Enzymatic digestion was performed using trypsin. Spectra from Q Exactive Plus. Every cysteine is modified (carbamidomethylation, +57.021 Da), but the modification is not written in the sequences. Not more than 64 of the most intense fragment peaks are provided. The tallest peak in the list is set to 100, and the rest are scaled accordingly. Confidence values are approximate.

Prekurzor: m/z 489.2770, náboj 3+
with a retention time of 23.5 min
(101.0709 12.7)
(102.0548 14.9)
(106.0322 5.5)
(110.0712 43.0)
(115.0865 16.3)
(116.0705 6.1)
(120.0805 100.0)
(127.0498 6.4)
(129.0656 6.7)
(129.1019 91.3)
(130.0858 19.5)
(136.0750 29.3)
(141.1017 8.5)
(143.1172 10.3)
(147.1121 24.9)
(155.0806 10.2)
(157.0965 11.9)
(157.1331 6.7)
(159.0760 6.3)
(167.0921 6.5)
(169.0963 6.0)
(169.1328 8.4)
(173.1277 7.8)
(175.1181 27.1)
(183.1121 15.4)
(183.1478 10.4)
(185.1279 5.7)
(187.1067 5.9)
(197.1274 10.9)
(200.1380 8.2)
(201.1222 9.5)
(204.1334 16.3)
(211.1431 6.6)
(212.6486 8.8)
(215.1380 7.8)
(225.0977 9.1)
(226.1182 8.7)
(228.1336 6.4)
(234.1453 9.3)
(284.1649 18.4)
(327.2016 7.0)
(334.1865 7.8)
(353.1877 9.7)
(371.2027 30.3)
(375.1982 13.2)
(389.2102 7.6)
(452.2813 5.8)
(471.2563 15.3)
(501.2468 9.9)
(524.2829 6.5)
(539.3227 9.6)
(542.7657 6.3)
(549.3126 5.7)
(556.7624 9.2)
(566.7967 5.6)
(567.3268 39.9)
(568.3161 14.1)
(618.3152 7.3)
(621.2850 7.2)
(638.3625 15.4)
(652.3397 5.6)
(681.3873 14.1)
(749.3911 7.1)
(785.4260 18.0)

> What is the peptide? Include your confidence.
1. IKNDPLFAPVHSK, 99%

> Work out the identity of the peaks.
mz,ion
110.0712,H immonium
120.0805,F immonium
129.1019,y1-H2O
130.0858,y1-NH3
141.1017,int(AP-CO)
147.1121,y1
169.0963,int(AP)
169.1328,int(PV-CO)
183.1478,int(PL-CO)
197.1274,int(PV)
211.1431,int(PL)
225.0977,int(HS)
234.1453,y2
284.1649,y5++
334.1865,int(PVH)
353.1877,y3-H2O
371.2027,y3
471.2563,b4
549.3126,y5-H2O
567.3268,y5
568.3161,b5
638.3625,y6
681.3873,b6
785.4260,y7

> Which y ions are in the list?
y1, y2, y3, y5, y6 and y7.